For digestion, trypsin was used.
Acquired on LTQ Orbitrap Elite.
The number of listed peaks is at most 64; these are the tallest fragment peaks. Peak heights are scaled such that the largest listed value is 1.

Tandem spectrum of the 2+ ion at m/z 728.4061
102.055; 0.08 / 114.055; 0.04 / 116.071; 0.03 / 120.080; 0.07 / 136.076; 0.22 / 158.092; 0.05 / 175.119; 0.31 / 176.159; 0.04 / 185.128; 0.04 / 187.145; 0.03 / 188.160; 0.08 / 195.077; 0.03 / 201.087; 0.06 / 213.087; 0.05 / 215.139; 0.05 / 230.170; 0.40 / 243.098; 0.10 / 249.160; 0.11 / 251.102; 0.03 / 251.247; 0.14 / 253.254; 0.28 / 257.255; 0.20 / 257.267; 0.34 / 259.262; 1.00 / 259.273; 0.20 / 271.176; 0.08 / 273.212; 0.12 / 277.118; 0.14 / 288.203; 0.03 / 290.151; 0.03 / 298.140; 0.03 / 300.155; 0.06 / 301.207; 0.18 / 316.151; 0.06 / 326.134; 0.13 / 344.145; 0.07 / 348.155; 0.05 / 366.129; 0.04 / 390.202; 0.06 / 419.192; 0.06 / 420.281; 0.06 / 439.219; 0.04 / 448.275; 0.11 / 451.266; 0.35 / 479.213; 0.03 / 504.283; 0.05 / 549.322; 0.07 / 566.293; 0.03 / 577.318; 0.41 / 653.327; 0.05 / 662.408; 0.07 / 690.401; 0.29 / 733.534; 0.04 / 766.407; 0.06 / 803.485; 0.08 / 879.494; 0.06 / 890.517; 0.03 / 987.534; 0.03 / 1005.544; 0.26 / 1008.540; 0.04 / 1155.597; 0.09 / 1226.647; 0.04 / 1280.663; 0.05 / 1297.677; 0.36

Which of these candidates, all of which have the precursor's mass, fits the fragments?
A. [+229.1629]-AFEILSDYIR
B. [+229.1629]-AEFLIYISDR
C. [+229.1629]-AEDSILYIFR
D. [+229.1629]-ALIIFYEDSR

Selected: A, [+229.1629]-AFEILSDYIR. Matched b and y ions per candidate: 16 for A, 10 for B, 3 for C and 3 for D.

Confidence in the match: 0.99
Interpreted peaks: 175.119 is y1; 288.203 is y2; 451.266 is y3; 566.293 is y4; 653.327 is y5; 766.407 is y6; 879.494 is y7; 1008.540 is y8; 1155.597 is y9; 301.207 is b1; 448.275 is b2; 577.318 is b3; 690.401 is b4; 803.485 is b5; 890.517 is b6; 1005.544 is b7; 158.092 is y1-NH3; 271.176 is y2-NH3; 987.534 is b7-H2O; 273.212 is a1; 420.281 is a2; 549.322 is a3; 662.408 is a4; 298.140 is int LSD-H2O; 316.151 is int LSD; 366.129 is int SDY; 390.202 is int FEI; 479.213 is int LSDY; 102.055 is imm(E); 120.080 is imm(F); 136.076 is imm(Y); 230.170 is tag ion